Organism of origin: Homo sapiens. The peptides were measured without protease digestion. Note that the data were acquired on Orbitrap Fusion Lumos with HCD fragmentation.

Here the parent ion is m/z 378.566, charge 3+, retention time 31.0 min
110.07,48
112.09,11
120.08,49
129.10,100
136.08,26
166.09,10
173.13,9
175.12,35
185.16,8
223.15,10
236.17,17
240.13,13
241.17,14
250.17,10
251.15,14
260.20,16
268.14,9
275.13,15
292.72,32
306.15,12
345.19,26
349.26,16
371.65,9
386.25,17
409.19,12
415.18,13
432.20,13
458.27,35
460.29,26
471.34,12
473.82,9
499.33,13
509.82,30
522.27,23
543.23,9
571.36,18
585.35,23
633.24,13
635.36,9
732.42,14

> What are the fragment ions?
175.12 y1; 409.19 y3; 522.27 y4; 386.25 b3; 499.33 b4; 250.17 b4^2; 345.19 y3-64; 458.27 y4-64; 571.36 y5-64; 241.17 b4-18^2; 471.34 a4; 112.09 imm. R-17

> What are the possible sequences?
RTKLLLM[Oxidation]SR
How sure: 99%

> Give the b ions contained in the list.
b3 and b4.

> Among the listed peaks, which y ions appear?
y1, y3 and y4.